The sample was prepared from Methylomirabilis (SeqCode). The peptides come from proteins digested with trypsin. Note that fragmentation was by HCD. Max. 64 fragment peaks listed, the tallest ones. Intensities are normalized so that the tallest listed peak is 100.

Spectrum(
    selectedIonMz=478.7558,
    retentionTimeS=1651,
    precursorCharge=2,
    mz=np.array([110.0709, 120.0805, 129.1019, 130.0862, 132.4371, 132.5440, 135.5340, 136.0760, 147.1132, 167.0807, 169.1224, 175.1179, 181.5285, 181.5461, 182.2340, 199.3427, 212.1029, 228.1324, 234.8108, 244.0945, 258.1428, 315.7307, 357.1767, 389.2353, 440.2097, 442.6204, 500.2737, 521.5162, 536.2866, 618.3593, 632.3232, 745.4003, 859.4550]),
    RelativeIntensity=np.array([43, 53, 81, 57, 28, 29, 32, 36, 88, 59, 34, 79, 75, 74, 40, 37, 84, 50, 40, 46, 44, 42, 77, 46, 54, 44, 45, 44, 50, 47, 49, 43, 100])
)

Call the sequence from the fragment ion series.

The neutral mass is 955.497 Da for the 2+ precursor at m/z 478.7558.

From a start of water plus a proton (19.018), the y ions read from the C-terminal end:
y1 147.1132: +128.0954 = K
y3 389.2353: +242.1221 = a gap, perhaps E + L/I, or K + N
y5 632.3232: +243.0879 = a gap, perhaps D + Q, or E + N, or G + W
y6 745.4003: +113.0771 = L/I
y7 859.4550: +114.0547 = N
Step from the last y ion to MH+: 97.05 = P

b fragments, read from the N-terminus, starting with one proton (1.007):
b2 212.1029: +211.0956 = a gap, perhaps N + P
b4 440.2097: +228.1068 = a gap, perhaps D + L/I, or E + V, or M + P

Given the precursor mass, the b ion at 440.2097 and the y ion at 632.3232 break bonds that are 115.02 apart: D
Given the precursor mass, the b ion at 440.2097 and the y ion at 389.2353 break bonds that are 128.07 apart: Q

So far the sequence reads PNLDQ<gap 242.1221>K, with masses in place of the unread parts. Leu and Ile weigh the same, so both are written L.

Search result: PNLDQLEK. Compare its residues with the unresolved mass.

242.1221 = LE (calculated 242.127)
Peptide mass: 955.497 Da (calculated).

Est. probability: 99%
Fragment assignments:
147.1132	y1
389.2353	y3
632.3232	y5
745.4003	y6
859.4550	y7
212.1029	b2
440.2097	b4
129.1019	y1-H2O
130.0862	y1-NH3
258.1428	y2-H2O
500.2737	y4-NH3
357.1767	int(LDQ)